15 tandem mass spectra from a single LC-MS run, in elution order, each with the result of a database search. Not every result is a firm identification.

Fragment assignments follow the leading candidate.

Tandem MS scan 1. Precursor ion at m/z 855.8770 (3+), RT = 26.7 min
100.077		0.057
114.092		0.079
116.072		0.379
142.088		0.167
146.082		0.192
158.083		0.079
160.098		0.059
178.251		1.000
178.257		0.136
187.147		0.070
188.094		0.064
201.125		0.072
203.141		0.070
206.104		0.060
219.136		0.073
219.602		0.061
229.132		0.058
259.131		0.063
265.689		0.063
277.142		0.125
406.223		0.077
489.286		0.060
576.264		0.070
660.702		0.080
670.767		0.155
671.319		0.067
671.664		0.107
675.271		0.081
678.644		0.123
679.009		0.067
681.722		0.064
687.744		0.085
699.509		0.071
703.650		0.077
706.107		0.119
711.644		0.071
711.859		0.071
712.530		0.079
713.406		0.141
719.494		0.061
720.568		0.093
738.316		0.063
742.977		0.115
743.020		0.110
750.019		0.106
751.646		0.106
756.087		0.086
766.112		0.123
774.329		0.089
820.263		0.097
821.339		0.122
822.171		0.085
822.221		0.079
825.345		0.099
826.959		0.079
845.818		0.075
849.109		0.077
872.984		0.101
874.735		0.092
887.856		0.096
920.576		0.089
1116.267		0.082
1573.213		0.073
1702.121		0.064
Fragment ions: no ion series assigned
Likeliest peptide: not identified

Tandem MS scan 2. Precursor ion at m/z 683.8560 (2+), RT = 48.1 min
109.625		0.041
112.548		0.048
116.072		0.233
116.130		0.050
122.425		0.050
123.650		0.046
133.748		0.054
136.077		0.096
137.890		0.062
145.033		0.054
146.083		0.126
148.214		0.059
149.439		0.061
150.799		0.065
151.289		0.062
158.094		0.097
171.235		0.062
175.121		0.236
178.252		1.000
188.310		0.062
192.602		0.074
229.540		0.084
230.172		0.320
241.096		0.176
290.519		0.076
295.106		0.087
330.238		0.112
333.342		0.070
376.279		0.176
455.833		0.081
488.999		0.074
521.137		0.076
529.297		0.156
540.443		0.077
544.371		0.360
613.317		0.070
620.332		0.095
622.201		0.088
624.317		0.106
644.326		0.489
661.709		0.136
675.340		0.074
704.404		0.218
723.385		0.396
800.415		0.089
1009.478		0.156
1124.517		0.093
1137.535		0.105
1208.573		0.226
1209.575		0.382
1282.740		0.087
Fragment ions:
m/z 175.121: y1
m/z 624.317: y5
m/z 723.385: y6
m/z 1009.478: y9
m/z 529.297: b3
m/z 644.326: b4
m/z 800.415: b6
m/z 158.094: y1-NH3
m/z 330.238: a1
m/z 675.340: prec-NH3²⁺
m/z 136.077: imm(Y)
m/z 230.172: tag ion
Likeliest peptide: (tmt)-QGNDVGTQYR (prob. 0.90)
Formula: C54[13C]4H92N17[15N]O20 | Cleavages seen: 6 of 9 | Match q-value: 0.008 | Source protein: Multifunctional fusion protein (msrB, B8FWU5)

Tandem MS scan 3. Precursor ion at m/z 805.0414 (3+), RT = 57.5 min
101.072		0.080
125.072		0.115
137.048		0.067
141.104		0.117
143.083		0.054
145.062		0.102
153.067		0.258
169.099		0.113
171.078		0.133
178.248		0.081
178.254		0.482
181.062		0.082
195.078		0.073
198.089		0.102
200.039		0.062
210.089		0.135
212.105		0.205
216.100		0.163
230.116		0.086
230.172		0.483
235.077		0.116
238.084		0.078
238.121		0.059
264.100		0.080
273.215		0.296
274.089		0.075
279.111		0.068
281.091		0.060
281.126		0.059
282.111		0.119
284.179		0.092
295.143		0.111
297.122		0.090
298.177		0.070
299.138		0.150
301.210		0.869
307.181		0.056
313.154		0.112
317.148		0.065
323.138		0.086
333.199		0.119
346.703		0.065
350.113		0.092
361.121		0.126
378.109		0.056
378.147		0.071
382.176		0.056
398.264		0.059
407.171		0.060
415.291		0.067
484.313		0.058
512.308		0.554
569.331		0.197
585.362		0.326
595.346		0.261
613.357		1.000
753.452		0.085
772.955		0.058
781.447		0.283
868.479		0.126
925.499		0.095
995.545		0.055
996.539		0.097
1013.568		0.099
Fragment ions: no ion series assigned
Likeliest peptide: unknown

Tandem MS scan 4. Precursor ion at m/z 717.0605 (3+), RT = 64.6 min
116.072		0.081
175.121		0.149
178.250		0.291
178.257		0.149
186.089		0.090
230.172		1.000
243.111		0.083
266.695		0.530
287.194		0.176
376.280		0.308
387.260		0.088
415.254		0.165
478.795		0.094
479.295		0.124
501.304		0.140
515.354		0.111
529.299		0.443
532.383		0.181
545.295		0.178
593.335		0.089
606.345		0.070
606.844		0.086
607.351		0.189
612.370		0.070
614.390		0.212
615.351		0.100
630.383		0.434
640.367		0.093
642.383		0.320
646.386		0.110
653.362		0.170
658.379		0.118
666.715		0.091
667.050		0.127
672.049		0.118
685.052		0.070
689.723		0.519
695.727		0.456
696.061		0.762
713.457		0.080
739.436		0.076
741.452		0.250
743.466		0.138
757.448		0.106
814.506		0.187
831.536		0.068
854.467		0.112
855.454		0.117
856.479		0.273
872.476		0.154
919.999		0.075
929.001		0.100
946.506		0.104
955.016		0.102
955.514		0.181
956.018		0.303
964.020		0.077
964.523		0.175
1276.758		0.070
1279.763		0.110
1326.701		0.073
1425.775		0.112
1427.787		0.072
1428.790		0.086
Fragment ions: no ion series assigned
Likeliest peptide: not identified

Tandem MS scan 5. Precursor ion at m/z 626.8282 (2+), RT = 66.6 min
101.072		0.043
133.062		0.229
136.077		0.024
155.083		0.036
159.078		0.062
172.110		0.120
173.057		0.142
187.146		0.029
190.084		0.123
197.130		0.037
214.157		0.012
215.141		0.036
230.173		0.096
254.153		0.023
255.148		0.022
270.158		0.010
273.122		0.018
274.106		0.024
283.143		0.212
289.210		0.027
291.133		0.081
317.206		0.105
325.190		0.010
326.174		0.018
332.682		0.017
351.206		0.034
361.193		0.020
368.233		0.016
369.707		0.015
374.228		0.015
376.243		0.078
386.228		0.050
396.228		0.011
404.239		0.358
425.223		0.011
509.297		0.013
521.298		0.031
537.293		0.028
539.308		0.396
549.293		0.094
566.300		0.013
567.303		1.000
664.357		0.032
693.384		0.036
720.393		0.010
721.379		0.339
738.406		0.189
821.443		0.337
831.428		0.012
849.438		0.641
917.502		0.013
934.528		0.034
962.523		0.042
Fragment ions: no ion series assigned
Likeliest peptide: unassigned

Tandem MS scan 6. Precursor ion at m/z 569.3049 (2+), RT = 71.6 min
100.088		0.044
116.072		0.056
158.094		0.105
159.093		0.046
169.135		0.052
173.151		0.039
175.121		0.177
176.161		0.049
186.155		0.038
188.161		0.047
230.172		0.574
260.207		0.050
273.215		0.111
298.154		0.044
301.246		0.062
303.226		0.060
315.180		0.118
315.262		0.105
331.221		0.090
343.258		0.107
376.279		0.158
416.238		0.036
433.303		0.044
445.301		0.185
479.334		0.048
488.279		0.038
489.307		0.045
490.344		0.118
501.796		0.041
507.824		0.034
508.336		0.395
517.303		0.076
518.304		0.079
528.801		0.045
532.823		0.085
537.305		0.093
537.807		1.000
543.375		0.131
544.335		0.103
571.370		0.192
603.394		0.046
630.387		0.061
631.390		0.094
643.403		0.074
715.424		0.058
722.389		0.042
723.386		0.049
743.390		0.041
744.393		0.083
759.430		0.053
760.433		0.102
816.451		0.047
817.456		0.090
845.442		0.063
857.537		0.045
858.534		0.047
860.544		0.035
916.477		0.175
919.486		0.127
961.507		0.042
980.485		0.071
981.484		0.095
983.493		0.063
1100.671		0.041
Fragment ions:
m/z 175.121: y1
m/z 331.221: b1
m/z 517.303: b2
m/z 630.387: b3
m/z 759.430: b4
m/z 816.451: b5
m/z 158.094: y1-NH3
m/z 315.180: y3-CH4SO
m/z 743.390: y6-CH4SO
m/z 303.226: a1
m/z 489.307: a2
m/z 537.305: prec-CH4SO²⁺
m/z 159.093: imm(W)
m/z 230.172: tag ion
Likeliest peptide: (tmt)-TWLEGM(ox)R (prob. 0.85)
Formula: C47[13C]4H81N12[15N]O14S | Cleavages seen: 6 of 6 | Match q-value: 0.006 | Source protein: Methyl-accepting chemotaxis sensory transducer (Dhaf_4430, B8FVN3)

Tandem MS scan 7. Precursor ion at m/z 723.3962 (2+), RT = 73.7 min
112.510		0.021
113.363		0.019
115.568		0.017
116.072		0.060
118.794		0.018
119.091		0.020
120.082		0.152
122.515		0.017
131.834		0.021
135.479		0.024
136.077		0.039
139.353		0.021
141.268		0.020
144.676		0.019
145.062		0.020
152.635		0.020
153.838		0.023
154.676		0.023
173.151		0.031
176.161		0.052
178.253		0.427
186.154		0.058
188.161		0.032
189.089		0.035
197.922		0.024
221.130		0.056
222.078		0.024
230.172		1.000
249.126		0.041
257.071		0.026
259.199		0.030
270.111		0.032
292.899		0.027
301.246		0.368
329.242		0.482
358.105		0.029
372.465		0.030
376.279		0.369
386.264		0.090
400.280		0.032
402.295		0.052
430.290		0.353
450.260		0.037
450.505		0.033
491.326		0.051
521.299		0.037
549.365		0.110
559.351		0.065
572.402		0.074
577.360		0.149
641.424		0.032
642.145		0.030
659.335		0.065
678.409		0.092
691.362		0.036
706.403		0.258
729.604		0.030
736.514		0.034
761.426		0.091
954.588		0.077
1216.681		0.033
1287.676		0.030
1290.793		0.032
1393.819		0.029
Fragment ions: no ion series assigned
Likeliest peptide: unknown

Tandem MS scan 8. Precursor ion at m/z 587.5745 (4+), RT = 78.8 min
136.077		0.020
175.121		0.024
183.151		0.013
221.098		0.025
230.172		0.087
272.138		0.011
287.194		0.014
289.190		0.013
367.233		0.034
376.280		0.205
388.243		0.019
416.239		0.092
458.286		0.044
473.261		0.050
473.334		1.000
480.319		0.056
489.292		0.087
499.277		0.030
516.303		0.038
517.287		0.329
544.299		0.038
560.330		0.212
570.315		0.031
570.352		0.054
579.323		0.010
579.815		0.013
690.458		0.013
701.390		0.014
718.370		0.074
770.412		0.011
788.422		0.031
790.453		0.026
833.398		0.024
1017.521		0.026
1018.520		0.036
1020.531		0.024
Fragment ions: no ion series assigned
Likeliest peptide: none found

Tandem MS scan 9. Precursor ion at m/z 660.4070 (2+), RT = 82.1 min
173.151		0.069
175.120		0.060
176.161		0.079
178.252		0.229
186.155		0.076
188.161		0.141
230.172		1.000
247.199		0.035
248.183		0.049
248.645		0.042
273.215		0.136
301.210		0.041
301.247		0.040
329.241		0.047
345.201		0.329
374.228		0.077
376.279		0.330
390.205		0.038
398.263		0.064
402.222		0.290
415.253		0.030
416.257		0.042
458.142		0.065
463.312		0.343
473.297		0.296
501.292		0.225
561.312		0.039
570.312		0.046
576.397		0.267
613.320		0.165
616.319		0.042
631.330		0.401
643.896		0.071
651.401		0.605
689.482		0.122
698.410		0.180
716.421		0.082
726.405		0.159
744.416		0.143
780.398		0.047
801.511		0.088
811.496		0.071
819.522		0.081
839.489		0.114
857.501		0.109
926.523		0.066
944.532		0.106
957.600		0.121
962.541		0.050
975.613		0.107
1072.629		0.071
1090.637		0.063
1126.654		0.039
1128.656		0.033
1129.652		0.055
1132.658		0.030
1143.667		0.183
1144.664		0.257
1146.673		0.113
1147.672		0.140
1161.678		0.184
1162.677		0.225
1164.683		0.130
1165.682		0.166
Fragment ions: no ion series assigned
Likeliest peptide: none found

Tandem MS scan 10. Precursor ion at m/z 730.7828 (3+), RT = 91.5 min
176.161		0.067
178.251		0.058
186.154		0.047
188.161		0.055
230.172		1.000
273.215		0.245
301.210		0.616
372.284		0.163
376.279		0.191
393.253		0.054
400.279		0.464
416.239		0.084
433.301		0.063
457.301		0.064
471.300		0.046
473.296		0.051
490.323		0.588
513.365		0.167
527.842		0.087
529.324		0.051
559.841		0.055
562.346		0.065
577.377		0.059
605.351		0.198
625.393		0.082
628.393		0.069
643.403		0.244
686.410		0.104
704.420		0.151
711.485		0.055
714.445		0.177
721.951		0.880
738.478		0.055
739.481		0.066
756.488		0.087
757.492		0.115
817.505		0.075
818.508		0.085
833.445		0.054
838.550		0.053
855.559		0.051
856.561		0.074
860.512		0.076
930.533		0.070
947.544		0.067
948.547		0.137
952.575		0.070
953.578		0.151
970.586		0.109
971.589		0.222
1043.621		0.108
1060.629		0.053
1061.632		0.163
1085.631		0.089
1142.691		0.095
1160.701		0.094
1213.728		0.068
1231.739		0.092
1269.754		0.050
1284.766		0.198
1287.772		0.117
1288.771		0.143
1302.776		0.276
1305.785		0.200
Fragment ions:
m/z 376.279: y1
m/z 433.301: y2
m/z 562.346: y3
m/z 860.512: y7
m/z 559.841: b6²⁺
m/z 643.403: y4-H2O
m/z 714.445: y5-H2O
m/z 230.172: tag ion
Likeliest peptide: (tmt)-M(ox)K(tmt)DGVLVLGAAVEGK(tmt) (prob. 0.55)

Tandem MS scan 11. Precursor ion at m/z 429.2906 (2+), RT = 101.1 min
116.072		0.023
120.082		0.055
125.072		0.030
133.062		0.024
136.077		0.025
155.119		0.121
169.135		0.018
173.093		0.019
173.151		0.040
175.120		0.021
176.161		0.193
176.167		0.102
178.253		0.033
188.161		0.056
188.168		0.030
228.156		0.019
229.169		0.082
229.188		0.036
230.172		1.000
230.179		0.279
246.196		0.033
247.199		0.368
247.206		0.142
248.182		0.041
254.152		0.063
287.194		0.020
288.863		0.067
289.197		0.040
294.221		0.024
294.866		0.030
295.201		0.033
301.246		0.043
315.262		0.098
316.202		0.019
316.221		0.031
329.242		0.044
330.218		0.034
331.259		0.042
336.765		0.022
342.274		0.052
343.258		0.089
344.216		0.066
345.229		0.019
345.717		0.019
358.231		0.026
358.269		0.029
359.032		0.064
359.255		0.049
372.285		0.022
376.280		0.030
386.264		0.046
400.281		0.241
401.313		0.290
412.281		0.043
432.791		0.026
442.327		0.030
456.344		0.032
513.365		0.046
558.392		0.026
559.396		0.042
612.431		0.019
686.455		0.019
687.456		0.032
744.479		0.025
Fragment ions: no ion series assigned
Likeliest peptide: none found

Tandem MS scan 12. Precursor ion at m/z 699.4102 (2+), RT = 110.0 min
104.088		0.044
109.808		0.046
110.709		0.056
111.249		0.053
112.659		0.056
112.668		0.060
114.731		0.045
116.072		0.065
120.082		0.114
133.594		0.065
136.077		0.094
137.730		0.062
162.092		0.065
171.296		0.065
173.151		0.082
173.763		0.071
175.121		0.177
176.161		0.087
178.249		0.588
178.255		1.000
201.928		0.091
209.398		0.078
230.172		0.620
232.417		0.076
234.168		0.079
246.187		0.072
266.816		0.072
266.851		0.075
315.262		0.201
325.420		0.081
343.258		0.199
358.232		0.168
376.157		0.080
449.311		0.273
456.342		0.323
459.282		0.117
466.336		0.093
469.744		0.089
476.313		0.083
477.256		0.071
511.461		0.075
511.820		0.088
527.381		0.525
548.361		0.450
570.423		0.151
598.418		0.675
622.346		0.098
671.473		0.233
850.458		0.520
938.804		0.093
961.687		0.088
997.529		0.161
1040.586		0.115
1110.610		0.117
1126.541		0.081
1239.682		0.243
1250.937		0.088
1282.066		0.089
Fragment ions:
m/z 175.121: y1
m/z 548.361: y4
m/z 1040.586: y8
m/z 358.232: b1
m/z 459.282: b2
m/z 622.346: b3
m/z 850.458: b5
m/z 997.529: b6
m/z 1110.610: b7
m/z 120.082: imm(F)
m/z 136.077: imm(Y)
m/z 230.172: tag ion
Likeliest peptide: (tmt)-QTYLDFLIR (prob. 0.85)
Formula: C63[13C]4H105N14[15N]O17 | Cleavages seen: 7 of 8 | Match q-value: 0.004 | Source protein: ATPase (Dhaf_4768, B8FZ11)

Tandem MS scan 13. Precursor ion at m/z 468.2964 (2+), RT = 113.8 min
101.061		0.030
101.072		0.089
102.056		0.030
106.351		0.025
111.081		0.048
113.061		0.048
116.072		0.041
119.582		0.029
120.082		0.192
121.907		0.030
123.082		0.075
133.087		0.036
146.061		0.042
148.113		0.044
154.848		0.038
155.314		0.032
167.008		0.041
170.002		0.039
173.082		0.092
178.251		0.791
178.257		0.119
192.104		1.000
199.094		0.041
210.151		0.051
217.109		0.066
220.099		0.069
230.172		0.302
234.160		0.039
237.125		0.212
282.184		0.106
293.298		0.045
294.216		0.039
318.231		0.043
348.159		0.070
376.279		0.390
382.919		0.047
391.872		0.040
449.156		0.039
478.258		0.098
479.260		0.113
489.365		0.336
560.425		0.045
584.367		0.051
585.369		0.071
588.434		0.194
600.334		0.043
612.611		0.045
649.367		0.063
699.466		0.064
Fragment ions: no ion series assigned
Likeliest peptide: no reliable match

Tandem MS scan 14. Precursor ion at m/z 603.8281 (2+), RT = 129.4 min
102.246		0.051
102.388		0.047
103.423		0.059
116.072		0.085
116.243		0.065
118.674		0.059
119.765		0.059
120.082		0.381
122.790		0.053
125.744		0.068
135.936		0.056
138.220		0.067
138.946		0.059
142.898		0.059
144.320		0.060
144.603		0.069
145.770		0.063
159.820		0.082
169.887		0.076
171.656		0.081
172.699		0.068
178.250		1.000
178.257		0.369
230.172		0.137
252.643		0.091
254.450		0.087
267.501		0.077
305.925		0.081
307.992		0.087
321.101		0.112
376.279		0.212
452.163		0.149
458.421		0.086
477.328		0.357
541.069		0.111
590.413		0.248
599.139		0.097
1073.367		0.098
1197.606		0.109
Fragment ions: no ion series assigned
Likeliest peptide: no confident match

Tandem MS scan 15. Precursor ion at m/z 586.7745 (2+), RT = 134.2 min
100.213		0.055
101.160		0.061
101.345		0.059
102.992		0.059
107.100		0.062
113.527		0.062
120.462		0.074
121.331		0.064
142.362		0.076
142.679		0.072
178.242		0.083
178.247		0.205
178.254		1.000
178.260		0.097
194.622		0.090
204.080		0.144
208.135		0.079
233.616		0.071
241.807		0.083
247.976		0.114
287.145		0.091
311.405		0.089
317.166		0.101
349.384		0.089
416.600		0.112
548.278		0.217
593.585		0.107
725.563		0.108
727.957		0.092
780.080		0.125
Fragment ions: no ion series assigned
Likeliest peptide: unassigned

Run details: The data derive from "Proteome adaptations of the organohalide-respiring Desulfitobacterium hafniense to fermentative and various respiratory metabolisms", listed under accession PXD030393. Organism(s): Desulfitobacterium hafniense DCB-2. The sample: strain: DCB-2; material: cells; extract: OFF-Gel peptide fraction; fraction: 06. The proteins were cleaved with trypsin. Precursors were fragmented using HCD; instrument: Orbitrap Fusion Lumos.